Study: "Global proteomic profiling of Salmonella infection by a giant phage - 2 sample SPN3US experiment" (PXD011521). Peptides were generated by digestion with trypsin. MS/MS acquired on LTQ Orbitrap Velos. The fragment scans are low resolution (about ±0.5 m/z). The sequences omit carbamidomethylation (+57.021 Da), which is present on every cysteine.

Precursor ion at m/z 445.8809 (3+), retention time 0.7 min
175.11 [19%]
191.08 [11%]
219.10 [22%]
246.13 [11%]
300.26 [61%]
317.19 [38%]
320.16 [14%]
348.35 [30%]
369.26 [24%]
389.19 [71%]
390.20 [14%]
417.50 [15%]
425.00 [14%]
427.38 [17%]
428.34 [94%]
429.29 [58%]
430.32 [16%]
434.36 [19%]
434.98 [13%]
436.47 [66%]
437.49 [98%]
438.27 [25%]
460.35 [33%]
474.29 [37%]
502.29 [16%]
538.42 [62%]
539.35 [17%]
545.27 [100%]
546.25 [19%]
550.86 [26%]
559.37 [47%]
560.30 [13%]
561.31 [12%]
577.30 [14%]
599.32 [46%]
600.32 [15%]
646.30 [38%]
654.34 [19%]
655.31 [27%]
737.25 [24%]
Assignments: y(7)^2 437.49, y(3) 389.19, y(5)^2 300.26, y(9)^2 559.37, y(5) 599.32, b(8)^2 474.29, b(6) 737.25, b(6)^2 369.26, b(2) 219.10, y(1) 175.11, y(4) 502.29, y(5) isotope 600.32, y(3) isotope 390.20, a(2) 191.08
Peptide call: AFNEM(ox)QPIVDR
Reliability: 0.99
Modified residues: oxidation on M5; Molecular formula: C57H90N16O19S; Calculated monoisotopic mass: 1334.6289 Da; Precursor error: -6.0 ppm; Bonds covered: 6 of 10; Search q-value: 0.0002; Precursor neutral mass: 1334.621 Da